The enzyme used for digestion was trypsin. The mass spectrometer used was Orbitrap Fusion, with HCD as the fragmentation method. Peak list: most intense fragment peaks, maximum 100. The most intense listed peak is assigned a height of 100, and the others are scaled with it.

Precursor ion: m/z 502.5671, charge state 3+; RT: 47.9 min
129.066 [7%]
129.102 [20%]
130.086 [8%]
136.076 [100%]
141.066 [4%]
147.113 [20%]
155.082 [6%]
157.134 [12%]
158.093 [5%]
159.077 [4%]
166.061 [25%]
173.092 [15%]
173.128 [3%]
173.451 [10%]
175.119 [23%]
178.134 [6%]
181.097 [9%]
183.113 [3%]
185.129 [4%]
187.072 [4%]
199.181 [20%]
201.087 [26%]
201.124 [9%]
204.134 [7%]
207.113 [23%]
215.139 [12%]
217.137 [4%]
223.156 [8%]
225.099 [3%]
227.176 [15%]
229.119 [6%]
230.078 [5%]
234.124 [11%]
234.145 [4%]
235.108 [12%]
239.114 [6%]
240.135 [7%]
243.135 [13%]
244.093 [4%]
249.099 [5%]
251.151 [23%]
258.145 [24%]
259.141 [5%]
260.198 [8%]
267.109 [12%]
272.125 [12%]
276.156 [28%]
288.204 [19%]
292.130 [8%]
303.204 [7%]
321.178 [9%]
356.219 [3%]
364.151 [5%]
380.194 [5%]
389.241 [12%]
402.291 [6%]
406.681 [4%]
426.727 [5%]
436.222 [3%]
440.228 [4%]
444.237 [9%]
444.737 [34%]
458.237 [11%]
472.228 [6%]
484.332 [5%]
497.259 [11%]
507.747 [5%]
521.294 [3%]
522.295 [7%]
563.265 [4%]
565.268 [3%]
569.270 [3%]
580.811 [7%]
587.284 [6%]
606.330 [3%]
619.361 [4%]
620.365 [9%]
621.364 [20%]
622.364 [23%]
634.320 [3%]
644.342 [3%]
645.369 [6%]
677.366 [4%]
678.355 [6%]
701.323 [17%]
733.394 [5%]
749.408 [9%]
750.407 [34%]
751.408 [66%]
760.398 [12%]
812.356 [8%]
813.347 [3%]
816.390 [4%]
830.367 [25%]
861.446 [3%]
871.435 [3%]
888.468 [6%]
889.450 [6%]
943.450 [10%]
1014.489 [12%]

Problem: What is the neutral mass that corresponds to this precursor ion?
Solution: 1504.679 Da, found by subtracting 1.00728 from the m/z and multiplying the difference by 3.

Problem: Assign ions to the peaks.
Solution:
y(1) +K	147.113
y(2) +S	234.145
y(3) +S	321.178
y(4) +H	458.237
y(5) +E	587.284
y(6) +N	701.323
y(7) +E	830.367
y(8) +L	943.450
y(8)(2+)	472.228
y(9) +A	1014.489
y(9)(2+)	507.747
b(2) +GA	129.066
b(3) +Y	292.130
y(1)-H2O	129.102
y(1)-NH3	130.086
y(4)-H2O	440.228
y(5)-H2O	569.270
y(7)-H2O	812.356
y(7)-NH3	813.347
y(7)-H2O(2+)	406.681
y(10)-H2O(2+)	563.265
internal AEA	272.125
internal YAE	364.151
Imm-Y	136.076

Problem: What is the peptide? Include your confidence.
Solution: GAYAEALENEHSSK [99%]

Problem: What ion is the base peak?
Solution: m/z 136.076 is Imm-Y: the immonium ion of tyrosine.

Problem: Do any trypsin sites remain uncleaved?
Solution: None were missed.

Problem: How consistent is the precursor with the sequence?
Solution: Compared with the calculated m/z (502.5671), the error amounts to 0.0 ppm.